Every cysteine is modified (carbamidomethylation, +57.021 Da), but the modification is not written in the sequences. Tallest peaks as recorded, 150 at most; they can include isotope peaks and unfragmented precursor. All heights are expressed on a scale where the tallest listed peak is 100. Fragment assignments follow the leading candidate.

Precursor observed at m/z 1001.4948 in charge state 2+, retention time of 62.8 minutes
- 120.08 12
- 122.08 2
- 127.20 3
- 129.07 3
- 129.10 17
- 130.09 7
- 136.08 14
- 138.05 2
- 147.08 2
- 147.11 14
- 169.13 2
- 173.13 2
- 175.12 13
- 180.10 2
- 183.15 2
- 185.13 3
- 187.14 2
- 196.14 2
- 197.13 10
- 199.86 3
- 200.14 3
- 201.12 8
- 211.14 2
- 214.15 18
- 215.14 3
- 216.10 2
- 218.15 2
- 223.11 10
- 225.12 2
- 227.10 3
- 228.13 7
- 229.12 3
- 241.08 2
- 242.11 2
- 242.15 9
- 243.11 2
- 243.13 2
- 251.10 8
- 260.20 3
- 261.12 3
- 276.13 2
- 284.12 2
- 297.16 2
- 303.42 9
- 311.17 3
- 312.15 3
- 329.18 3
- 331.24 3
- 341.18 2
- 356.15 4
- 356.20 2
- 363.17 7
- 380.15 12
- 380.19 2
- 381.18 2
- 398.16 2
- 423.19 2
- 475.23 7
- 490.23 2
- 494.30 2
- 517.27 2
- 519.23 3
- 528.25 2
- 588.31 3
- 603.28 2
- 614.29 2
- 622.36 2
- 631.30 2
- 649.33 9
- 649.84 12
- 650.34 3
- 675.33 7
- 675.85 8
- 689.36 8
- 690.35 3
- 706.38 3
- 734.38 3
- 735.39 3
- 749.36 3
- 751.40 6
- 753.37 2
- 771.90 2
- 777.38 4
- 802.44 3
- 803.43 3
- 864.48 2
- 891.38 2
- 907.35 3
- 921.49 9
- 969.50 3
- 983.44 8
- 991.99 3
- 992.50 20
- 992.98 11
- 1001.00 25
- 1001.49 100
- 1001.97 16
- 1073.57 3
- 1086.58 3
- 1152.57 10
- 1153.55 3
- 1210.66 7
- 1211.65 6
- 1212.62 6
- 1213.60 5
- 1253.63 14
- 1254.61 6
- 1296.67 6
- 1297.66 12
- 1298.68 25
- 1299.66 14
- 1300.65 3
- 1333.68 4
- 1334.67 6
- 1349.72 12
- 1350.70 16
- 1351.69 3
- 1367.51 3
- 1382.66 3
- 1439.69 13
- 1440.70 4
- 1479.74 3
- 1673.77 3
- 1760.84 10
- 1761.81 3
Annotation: 147.11 y(1), 260.20 y(2), 331.24 y(3), 494.30 y(4), 622.36 y(5), 751.40 y(6), 864.48 y(7), 921.49 y(8), 1152.57 y(10), 1253.63 y(11), 1382.66 y(12), 1439.69 y(13), 1673.77 y(15), 1760.84 y(16), 242.15 b(2), 329.18 b(3), 749.36 b(7), 129.10 y(1)-H2O, 130.09 y(1)-NH3, 734.38 y(6)-NH3, 225.12 b(2)-NH3, 311.17 b(3)-H2O, 312.15 b(3)-NH3, 603.28 b(6)-NH3, 214.15 a(2), 992.50 precursor-H2O++, 992.98 precursor-NH3++, 363.17 int. QYA, 120.08 imm(F), 136.08 imm(Y), 735.39 y(6)-NH3 isotope, 1440.70 y(13) isotope
Sequences that fit:
  QISSFGETCAGLEQYAIK [90%]
Mods: only the fixed ones
Calculated mass: 2000.9513 Da
Precursor mass error: +11.8 ppm
Intensity explained: 30%
Bond coverage: 14 of 17
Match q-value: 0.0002
Protein match: T-complex protein 1 subunit theta (CCT8, A0A2B4RCK8)
Location: 421-438
Organism: Stylophora pistillata
Order not shown by the fragments: Q1-I2, S4-F5, C9-A10

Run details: The sample analysed here came from Stylophora pistillata. The study asks how two pocilloporid corals, Stylophora pistillata and Pocillopora damicornis, adjust their proteomes to ocean acidification. Colonies were kept for about two months in seawater at control (~480 ppm), moderate (~940 ppm) or high (~2800 ppm) pCO2, and whole-body tissue was analysed by label-free quantitative proteomics with three or more replicates per species and treatment. Sample details: material: whole body tissue; treatment: seawater pCO2 ~480 ppm (control); time: 62 days; medium: seawater at 28 C; method: Q Exactive HF, label-free. Cleaved with trypsin. The technique used to fragment the peptides was HCD.